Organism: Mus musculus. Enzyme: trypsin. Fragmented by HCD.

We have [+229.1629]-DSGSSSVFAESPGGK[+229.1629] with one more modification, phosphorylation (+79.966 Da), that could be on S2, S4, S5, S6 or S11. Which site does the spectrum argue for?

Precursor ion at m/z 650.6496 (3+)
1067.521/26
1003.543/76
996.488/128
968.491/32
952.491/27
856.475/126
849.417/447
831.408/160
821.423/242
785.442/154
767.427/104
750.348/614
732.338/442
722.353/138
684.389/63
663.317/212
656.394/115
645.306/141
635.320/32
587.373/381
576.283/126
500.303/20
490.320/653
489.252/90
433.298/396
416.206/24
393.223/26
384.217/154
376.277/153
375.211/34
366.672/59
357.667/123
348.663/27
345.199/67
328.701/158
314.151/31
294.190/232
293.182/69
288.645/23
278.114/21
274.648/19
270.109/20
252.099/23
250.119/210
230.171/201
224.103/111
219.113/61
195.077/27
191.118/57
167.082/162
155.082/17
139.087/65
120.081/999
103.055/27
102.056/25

The site of modification is S11; the peptide is [+229.1629]-DSGSSSVFAES[+79.9663]PGGK[+229.1629]. The modification must be on S11, not on S6, to fit b6 at 750.348, b7 at 849.417 and b8 at 996.488. There is a fit between b5 at 663.317, b6 at 750.348 and b7 at 849.417 and S11, and none between b5 at 663.317, b6 at 750.348 and b7 at 849.417 and S5. Placement on S11 fits b5 at 663.317, b6 at 750.348 and b7 at 849.417; placement on S4 does not.

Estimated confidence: firm, 99%
Interpreted peaks:
immonium E 102.056
immonium F 120.081
int PG 155.082
int FA-CO 191.118
int FA 219.113
cleaved tag 230.171
y4++ 294.190
y5-H3PO4++ 328.701
b1 345.199
y1 376.277
y6-H3PO4++ 393.223
y2 433.298
b3 489.252
y3 490.320
b4 576.283
y4 587.373
a5 635.320
b5-H2O 645.306
y5-H3PO4 656.394
b5 663.317
a6 722.353
b6-H2O 732.338
b6 750.348
y6-H3PO4 785.442
a7 821.423
b7-H2O 831.408
b7 849.417
y7-H3PO4 856.475
a8 968.491
b8 996.488
y8-H3PO4 1003.543
b9 1067.521